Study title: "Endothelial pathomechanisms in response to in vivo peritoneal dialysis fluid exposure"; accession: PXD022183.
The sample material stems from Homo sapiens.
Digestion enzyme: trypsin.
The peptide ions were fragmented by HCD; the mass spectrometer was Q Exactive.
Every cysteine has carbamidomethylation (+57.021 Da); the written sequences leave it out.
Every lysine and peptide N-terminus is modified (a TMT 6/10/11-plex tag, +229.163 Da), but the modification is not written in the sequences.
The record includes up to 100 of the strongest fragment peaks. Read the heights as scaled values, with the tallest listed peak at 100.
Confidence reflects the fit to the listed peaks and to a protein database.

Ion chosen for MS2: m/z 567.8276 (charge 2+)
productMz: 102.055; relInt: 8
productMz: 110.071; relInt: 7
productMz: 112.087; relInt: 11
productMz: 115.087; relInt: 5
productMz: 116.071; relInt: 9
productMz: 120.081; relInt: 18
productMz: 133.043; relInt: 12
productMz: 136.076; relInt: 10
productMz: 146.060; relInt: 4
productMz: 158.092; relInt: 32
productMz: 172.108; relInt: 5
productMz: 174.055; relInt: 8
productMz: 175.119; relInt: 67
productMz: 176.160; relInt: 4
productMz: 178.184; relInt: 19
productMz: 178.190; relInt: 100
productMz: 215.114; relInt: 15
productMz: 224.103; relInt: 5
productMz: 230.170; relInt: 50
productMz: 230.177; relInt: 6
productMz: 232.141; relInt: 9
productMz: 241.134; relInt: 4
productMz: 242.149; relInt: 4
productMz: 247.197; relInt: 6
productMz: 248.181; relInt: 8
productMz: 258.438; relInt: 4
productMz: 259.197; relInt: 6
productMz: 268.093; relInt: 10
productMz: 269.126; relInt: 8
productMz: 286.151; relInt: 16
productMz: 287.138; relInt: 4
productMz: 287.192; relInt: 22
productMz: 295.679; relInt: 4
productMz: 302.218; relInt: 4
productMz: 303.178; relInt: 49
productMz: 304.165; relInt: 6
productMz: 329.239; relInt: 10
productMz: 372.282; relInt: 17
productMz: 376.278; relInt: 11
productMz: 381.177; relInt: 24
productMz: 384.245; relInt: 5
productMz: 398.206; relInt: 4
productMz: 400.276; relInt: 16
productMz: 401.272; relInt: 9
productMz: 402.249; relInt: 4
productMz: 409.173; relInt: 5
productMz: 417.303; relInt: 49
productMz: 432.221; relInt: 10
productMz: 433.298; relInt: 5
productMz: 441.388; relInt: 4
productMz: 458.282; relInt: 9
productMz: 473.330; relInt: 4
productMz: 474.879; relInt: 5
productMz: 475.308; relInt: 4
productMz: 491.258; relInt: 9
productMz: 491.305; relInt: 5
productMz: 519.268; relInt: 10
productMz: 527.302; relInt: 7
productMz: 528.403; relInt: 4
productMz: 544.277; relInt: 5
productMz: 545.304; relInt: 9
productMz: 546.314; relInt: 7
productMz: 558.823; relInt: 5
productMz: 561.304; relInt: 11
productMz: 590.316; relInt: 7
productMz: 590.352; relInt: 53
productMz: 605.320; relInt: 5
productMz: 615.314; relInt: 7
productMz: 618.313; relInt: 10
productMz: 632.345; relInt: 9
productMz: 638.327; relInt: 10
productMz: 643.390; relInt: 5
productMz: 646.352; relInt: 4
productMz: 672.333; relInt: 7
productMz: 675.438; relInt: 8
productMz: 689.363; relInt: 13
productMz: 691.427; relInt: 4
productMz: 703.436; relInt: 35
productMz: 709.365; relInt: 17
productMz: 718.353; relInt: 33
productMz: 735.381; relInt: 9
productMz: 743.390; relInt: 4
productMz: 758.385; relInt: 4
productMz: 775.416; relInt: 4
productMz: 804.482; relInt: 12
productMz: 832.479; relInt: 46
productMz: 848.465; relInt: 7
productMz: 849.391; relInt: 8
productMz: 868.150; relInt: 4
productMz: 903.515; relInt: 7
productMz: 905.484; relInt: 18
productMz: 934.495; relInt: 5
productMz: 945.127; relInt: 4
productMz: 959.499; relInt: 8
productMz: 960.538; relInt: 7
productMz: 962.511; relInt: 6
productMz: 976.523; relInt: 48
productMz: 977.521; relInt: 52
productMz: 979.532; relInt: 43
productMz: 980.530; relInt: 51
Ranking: {"GIW(kyn)LEAGR": 0.90}
Precursor error: +0.9 ppm
Bonds covered: 7 of 7
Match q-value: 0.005
From protein: Talin-2 (TLN2, Q9Y4G6)
Organism: Homo sapiens
Order not shown by the fragments: none
Labelled peaks: immonium E 102.055; immonium R-NH3 112.087; y1-NH3 158.092; y1 175.119; y2-NH3 215.114; whole tag 230.170; y2 232.141; a1 259.197; y3-NH3 286.151; b1 287.192; y3 303.178; a2 372.282; b2 400.276; y4 432.221; y5 545.304; p-H2O++ 558.823; b3 590.352; a4 675.438; b4 703.436; y6-NH3 718.353; y6 735.381; a5 804.482; b5 832.479; y7 848.465; b6 903.515; b7 960.538